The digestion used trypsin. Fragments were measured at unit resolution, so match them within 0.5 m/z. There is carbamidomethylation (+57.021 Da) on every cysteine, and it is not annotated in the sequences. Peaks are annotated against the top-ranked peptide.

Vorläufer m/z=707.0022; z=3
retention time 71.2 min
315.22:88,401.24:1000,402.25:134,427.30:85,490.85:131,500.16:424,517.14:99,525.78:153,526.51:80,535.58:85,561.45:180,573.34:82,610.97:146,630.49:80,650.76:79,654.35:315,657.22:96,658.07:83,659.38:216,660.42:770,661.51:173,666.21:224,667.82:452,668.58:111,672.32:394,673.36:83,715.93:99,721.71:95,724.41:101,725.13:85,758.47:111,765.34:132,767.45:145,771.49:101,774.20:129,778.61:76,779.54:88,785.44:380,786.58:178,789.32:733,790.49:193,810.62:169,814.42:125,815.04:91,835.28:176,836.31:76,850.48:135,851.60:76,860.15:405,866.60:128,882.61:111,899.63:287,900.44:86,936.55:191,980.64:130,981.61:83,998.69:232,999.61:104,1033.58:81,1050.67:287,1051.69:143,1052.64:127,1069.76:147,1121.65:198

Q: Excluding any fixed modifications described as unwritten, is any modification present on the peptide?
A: None to report.

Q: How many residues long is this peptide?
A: 17 residues long.

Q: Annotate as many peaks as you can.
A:
* 401.24 = y3
* 660.42 = y5
* 789.32 = y6
* 936.55 = y7
* 1050.67 = y8
* 525.78 = y8 2+
* 1121.65 = y9
* 561.45 = y9 2+
* 610.97 = y10 2+
* 667.82 = y11 2+
* 724.41 = y12 2+
* 774.20 = y13 2+
* 573.34 = b4
* 672.32 = b5
* 785.44 = b6
* 998.69 = b8
* 1069.76 = b9
* 535.58 = b9 2+
* 666.21 = b11 2+
* 810.62 = b13 2+
* 860.15 = b14 2+
* 771.49 = y6-H2O
* 427.30 = b3-H2O
* 654.35 = b5-H2O
* 767.45 = b6-H2O
* 500.16 = b8 2+ or y4
* 899.63 = b7 or b15-H2O 2+
* 402.25 = y3 13C
* 661.51 = y5 13C
* 673.36 = b5 13C
* 786.58 = b6 13C
* 790.49 = y6 13C
* 999.61 = b8 13C
* 1051.69 = y8 13C

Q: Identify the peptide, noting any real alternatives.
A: EEWQVLNVANFECVPER - firm

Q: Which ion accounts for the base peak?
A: m/z 401.24 = y3; the last 3 residues (PER), charge 1+.

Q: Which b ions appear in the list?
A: b4, b5, b6, b8, b9, b11, b13 and b14.

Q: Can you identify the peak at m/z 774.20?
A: The peak at m/z 774.20 belongs to y13 2+, i.e. the last 13 residues (VLNVANFECVPER), charge 2+.

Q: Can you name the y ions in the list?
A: y3, y5, y6, y7, y8, y9, y10, y11, y12 and y13.